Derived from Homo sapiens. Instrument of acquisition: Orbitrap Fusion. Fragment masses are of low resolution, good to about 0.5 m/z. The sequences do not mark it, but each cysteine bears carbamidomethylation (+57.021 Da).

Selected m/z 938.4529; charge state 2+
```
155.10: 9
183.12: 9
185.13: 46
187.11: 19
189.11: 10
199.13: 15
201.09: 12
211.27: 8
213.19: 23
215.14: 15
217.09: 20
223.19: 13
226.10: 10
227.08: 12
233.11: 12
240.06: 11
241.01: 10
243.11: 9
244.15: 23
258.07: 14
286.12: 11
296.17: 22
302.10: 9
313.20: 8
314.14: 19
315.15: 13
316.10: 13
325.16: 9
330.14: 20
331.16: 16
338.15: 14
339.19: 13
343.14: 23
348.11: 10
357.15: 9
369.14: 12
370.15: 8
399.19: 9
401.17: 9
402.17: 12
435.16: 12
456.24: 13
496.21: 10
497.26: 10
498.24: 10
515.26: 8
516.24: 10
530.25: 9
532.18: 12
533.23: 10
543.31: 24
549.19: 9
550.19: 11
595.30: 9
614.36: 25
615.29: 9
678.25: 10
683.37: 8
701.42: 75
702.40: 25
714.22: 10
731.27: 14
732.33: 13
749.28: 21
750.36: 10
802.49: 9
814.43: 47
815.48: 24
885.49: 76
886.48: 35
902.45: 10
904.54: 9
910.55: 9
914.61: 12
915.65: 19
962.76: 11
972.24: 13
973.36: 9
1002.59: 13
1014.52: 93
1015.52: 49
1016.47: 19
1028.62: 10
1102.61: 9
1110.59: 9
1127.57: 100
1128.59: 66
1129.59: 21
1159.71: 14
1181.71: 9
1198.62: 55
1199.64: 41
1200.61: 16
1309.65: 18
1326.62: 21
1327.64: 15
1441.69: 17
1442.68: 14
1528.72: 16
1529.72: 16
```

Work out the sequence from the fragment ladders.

Precursor m/z = 938.4529, charge = 2+, neutral mass = 1874.891 Da.

y ions: C-terminus first, starting mass water plus a proton (19.018):
y(n) 185.13: +166.11 = an unread stretch
y(n) 286.12: +100.99 = T
y(n) 343.14: +57.02 = G
y(n) 456.24: +113.10 = L/I
y(n) 543.31: +87.07 = S
y(n) 614.36: +71.05 = A
y(n) 701.42: +87.06 = S
y(n) 814.43: +113.01 = L/I
y(n) 885.49: +71.06 = A
y(n) 1014.52: +129.03 = E
y(n) 1127.57: +113.05 = L/I
y(n) 1198.62: +71.05 = A
y(n) 1326.62: +128.00 = K/Q
y(n) 1441.69: +115.07 = D
y(n) 1528.72: +87.03 = S
Beyond the last y ion, up to the whole peptide (MH+): 347.18 = an unread stretch

Reading the b ions from the N-terminus, with a proton (1.007) as the start:
b2 217.09: +216.08 = a gap that may be D + T, or E + S (this step gives no order)
b3 348.11: +131.02 = M
b4 435.16: +87.05 = S
b5 550.19: +115.03 = D
b6 678.25: +128.06 = K/Q
b7 749.28: +71.03 = A

These singly charged ions give only part of the sequence: {216.08}MSD(K/Q)ALEALSASLGT{166.11}. L = Leu or Ile.

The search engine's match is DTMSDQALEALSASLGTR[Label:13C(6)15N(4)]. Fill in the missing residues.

DT weighs 216.075, for the gap of 216.08.
R[Label:13C(6)15N(4)] weighs 166.109, for the gap of 166.11.
Whole peptide: calculated 1874.892 Da, measured 1874.891.

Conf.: 99%
Assignments:
185.13	y1
286.12	y2
343.14	y3
456.24	y4
543.31	y5
614.36	y6
701.42	y7
814.43	y8
885.49	y9
1014.52	y10
1127.57	y11
1198.62	y12
1326.62	y13
1441.69	y14
1528.72	y15
217.09	b2
348.11	b3
435.16	b4
550.19	b5
678.25	b6
749.28	b7
325.16	y3-H2O
683.37	y7-H2O
1110.59	y11-NH3
1309.65	y13-NH3
199.13	b2-H2O
330.14	b3-H2O
532.18	b5-H2O
731.27	b7-H2O
189.11	a2
615.29	y6 isotope
702.40	y7 isotope
750.36	b7 isotope
815.48	y8 isotope
886.48	y9 isotope
1015.52	y10 isotope
1128.59	y11 isotope
1199.64	y12 isotope
1327.64	y13 isotope
1442.68	y14 isotope
1529.72	y15 isotope